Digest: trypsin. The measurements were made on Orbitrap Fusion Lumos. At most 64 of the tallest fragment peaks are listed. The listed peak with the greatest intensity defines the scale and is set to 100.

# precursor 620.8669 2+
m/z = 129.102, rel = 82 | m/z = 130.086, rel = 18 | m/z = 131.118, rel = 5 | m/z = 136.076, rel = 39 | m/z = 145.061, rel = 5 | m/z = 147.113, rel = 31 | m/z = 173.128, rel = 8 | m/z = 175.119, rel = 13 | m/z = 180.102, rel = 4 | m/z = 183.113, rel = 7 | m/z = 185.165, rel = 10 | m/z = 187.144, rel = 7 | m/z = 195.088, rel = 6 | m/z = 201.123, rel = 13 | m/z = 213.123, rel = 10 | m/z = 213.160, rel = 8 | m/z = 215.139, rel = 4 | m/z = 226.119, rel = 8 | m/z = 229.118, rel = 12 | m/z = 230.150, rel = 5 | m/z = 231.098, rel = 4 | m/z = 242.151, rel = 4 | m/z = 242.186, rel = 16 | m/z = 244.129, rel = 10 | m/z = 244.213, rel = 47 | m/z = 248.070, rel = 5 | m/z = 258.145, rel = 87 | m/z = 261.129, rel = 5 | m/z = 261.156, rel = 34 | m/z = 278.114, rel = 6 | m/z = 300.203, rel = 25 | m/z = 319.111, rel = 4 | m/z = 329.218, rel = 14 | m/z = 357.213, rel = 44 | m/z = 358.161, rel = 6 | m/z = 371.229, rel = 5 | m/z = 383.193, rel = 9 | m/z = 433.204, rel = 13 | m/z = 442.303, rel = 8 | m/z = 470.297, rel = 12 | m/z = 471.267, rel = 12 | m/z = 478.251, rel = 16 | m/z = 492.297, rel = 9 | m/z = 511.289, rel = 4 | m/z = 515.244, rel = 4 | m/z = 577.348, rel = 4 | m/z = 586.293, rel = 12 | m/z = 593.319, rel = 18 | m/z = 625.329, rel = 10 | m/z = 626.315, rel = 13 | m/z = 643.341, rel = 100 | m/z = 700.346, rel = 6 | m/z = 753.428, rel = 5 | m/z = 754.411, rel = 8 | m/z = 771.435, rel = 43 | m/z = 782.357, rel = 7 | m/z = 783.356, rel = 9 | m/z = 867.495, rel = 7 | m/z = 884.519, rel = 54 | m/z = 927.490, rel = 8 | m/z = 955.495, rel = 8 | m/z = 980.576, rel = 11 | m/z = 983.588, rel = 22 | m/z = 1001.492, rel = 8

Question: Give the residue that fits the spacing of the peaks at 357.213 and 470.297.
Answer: The residue matching the gap of 113.084 is leucine or isoleucine (L/I), residue mass 113.084.

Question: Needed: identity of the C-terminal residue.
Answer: Lysine (K)

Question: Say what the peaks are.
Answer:
| m/z | ion |
|---|---|
| 129.102 | y1-H2O |
| 130.086 | y1-NH3 |
| 145.061 | b2 |
| 147.113 | y1 |
| 185.165 | internal-LV-CO |
| 213.160 | internal-LV |
| 230.150 | a3 |
| 242.186 | internal-LK |
| 244.129 | y2-NH3 |
| 258.145 | b3 |
| 261.156 | y2 |
| 329.218 | a4 |
| 357.213 | b4 |
| 383.193 | internal-PLGD |
| 433.204 | y4 |
| 442.303 | a5 |
| 470.297 | b5 |
| 492.297 | y9^2+ |
| 577.348 | y11^2+ |
| 625.329 | y6-H2O |
| 626.315 | y6-NH3 |
| 643.341 | y6 |
| 753.428 | y7-H2O |
| 754.411 | y7-NH3 |
| 771.435 | y7 |
| 867.495 | y8-NH3 |
| 884.519 | y8 |
| 980.576 | b10 |
| 983.588 | y9 |

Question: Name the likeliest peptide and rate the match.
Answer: SGLVLKPLGDNK
Certainty: 0.99
Other contenders: nothing close

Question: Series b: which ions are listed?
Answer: b2, b3, b4, b5 and b10.